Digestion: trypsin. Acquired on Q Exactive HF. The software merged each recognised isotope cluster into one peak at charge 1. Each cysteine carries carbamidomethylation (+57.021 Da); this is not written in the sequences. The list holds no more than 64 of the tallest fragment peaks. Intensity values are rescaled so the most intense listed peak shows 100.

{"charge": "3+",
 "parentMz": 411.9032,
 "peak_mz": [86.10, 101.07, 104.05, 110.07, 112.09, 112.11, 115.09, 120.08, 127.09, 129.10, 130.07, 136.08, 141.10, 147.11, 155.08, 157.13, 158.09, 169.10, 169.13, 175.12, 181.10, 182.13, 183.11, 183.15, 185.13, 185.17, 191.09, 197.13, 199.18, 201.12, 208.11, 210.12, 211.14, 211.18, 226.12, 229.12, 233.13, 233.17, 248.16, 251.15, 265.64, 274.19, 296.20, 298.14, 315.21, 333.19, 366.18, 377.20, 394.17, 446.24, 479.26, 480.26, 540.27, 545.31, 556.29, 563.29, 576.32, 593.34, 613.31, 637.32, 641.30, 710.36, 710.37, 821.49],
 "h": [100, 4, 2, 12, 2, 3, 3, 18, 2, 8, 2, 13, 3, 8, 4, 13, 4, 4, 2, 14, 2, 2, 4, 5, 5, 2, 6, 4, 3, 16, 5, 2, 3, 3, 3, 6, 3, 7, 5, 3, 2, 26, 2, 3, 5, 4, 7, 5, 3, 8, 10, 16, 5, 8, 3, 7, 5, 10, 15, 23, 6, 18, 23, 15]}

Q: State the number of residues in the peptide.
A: It contains 11 residues.

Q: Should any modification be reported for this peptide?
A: No, none to report.

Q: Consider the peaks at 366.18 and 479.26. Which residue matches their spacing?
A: The gap amounts to 113.08; the matching residue is leucine or isoleucine (L/I) at residue mass 113.08.

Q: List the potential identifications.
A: LHDLPIVGDVR, probability 99%

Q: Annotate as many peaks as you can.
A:
175.12,y1
274.19,y2
446.24,y4
545.31,y5
251.15,b2
366.18,b3
479.26,b4
576.32,b5
158.09,y1-NH3
86.10,imm(L/I)
110.07,imm(H)
112.09,imm(R-NH3)